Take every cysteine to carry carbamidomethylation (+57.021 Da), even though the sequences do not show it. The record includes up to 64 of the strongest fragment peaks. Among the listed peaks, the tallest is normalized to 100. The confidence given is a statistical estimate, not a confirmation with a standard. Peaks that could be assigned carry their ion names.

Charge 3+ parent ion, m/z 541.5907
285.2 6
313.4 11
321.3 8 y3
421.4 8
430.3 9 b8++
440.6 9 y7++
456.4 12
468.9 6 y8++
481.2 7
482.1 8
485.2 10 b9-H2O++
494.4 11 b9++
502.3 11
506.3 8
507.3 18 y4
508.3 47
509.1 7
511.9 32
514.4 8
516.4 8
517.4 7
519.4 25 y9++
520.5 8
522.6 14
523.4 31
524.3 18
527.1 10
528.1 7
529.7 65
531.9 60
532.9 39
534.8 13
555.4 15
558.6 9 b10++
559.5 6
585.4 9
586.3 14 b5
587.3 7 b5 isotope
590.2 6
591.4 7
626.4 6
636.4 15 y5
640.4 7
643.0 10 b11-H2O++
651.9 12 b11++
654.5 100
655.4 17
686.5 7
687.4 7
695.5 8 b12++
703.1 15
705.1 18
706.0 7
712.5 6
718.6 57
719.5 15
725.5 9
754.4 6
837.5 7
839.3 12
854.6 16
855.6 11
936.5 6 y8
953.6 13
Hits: {"VRQAMTGDQEWSSK": "90%"}
Elemental formula: C67H107N21O24S
Calculated monoisotopic mass: 1621.7519 Da
Share of listed intensity explained: 18%
Bond coverage: 8 of 13
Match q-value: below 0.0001

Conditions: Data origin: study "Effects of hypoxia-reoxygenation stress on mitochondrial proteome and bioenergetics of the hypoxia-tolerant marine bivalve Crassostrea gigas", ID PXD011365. Taxon: Magallana gigas. Digestion of the proteins employed trypsin. The fragment scans are low resolution (about ±0.5 m/z).